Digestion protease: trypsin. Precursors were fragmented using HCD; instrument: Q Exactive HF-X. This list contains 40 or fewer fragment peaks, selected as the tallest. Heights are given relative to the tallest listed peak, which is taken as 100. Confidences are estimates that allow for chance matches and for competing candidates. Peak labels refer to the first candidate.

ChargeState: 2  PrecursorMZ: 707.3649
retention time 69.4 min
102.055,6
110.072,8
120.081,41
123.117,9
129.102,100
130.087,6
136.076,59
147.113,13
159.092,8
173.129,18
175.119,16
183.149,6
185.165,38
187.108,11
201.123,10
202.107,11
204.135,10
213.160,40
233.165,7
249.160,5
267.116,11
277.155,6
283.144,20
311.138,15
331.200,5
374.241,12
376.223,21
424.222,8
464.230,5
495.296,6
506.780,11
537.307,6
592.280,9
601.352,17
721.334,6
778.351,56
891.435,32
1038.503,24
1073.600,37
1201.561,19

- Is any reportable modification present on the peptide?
  No, none to report.

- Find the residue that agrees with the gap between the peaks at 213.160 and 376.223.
  For a gap of 163.063, the match is tyrosine (Y), with residue mass 163.063.

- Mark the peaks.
  175.119 (y1), 464.230 (y4), 721.334 (y6), 778.351 (y7), 891.435 (y8), 1038.503 (y9), 1201.561 (y10), 213.160 (b2), 376.223 (b3), 185.165 (a2), 249.160 (int LY-CO), 277.155 (int LY), 283.144 (int YF-CO), 311.138 (int YF), 424.222 (int LYF), 537.307 (int LYFI), 102.055 (E immonium), 120.081 (F immonium), 136.076 (Y immonium)

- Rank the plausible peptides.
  {"VLYFIGEQMASR": "confident, 99%"}